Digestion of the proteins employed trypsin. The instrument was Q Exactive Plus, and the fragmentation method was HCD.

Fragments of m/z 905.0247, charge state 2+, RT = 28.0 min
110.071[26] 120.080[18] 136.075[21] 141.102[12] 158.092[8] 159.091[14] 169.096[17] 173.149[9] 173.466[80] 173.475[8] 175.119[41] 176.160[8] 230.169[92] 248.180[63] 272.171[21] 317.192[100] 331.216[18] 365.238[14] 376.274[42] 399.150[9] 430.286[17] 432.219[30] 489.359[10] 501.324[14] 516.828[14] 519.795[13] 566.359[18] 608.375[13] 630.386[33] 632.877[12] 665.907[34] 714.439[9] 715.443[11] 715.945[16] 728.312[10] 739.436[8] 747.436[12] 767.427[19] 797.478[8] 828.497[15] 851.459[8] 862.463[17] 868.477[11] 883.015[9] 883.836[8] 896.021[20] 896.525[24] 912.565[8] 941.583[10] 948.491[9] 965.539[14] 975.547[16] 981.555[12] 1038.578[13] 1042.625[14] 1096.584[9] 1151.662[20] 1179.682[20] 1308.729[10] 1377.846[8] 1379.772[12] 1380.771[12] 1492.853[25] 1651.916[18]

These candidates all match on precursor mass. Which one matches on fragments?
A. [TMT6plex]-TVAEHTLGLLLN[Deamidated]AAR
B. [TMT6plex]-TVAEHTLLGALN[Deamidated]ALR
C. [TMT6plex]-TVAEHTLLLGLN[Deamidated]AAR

[TMT6plex]-TVAEHTLGLLLN[Deamidated]AAR, labeled A. For the b and y ions, the match counts are 21 for A, 14 for B and 18 for C.

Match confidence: 0.99
Annotation:
  110.071 imm H
  158.092 y_1-NH3
  175.119 y_1
  230.169 cleaved tag
  317.192 y_3
  331.216 b_1
  430.286 b_2
  432.219 y_4
  501.324 b_3
  519.795 b_8^2
  632.877 b_10^2
  767.427 b_5
  828.497 y_8
  868.477 b_6
  896.021 parent-H2O^2
  896.525 parent-NH3^2
  941.583 y_9
  981.555 b_7
  1038.578 b_8
  1042.625 y_10
  1151.662 b_9
  1179.682 y_11
  1308.729 y_12
  1377.846 b_11
  1379.772 y_13
  1380.771 y_13+i
  1492.853 b_12